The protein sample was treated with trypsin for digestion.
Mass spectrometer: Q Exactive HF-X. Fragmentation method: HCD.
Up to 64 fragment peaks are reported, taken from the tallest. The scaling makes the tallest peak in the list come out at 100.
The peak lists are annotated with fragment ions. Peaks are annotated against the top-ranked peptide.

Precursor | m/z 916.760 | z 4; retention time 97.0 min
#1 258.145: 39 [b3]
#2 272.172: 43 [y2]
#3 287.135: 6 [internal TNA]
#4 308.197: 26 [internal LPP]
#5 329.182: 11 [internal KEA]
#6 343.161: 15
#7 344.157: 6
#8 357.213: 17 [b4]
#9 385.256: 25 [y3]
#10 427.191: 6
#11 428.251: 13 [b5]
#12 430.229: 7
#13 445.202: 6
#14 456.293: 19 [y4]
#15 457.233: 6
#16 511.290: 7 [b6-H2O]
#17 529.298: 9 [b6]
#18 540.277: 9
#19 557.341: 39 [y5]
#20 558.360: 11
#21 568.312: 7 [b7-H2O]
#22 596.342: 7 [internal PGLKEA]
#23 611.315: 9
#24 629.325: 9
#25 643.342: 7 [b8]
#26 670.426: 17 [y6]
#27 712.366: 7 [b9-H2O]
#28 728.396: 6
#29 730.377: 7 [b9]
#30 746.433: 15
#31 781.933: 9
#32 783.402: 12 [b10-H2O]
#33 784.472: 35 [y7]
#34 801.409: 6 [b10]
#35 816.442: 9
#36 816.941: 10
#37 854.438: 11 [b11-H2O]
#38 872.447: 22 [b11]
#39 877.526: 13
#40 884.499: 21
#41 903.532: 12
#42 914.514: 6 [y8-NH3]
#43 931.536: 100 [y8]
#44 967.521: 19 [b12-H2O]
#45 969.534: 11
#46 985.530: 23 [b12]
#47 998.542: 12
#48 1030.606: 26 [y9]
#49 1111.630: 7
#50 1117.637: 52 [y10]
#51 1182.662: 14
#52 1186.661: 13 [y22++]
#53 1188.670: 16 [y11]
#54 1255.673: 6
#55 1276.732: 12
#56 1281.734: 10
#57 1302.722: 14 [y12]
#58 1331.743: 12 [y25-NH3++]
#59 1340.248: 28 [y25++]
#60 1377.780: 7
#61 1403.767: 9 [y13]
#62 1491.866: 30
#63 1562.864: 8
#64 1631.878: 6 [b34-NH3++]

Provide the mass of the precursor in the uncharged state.
The expression (m/z − 1.00728) × 4 evaluates to 3663.011 Da.

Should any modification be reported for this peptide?
No, none to report.

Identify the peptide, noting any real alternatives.
SAVVATGGSAALPPIPGLKEAPYLTNASVFNLTALPR [0.99]
Likely interfering peptide: NDIPIVALNPGGILNWK (2+), giving 343.161 = b3; 884.499 = y8; 998.542 = y9; 1111.630 = y10; 1182.662 = y11; 1281.734 = y12; 1491.866 = y14